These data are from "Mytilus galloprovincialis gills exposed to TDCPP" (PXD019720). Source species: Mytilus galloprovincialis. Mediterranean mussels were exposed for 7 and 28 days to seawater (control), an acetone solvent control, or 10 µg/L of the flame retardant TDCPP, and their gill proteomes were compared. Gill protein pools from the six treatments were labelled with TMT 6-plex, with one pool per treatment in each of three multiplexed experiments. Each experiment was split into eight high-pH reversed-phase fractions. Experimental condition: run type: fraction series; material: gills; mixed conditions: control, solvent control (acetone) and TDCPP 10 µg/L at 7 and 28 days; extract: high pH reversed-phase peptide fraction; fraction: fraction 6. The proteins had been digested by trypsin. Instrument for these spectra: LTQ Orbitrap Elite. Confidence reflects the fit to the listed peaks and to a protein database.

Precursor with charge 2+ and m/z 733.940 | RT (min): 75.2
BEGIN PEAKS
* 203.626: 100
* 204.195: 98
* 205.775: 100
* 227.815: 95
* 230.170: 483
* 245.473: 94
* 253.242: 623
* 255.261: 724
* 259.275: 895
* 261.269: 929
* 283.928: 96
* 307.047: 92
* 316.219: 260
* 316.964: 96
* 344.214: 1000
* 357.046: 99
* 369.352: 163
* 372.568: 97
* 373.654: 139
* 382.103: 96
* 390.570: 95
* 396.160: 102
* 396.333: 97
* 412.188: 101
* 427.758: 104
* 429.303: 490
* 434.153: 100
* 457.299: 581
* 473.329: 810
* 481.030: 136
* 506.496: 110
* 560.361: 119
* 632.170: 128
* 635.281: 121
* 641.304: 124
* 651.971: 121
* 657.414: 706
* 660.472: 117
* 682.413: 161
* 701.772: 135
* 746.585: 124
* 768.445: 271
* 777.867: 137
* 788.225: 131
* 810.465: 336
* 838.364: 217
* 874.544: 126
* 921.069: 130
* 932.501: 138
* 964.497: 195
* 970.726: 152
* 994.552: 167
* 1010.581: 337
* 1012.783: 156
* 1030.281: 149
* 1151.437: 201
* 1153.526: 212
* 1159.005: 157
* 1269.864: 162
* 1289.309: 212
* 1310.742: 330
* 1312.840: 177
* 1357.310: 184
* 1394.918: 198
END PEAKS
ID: (+229.16)-NLPQQPSPK(+229.16) - 0.99
Elemental formula: C60[13C]8H113N15[15N]2O18; Intensity explained: 37%; Bonds covered: 6 of 8; Protein: Transmembrane protein 143 (MGAL_10B009482, A0A8B6FQ82); Residues the ladder does not order: P3-Q4, P8-K9
Marked peaks: 344.214: b_1, 473.329: y_2, 657.414: y_4, 457.299: b_2, 429.303: a_2, 230.170: cleaved tag, 1010.581: y_7, 810.465: b_5, 768.445: y_5-NH3, 316.219: a_1, 994.552: b_7, 682.413: b_4, 560.361: y_3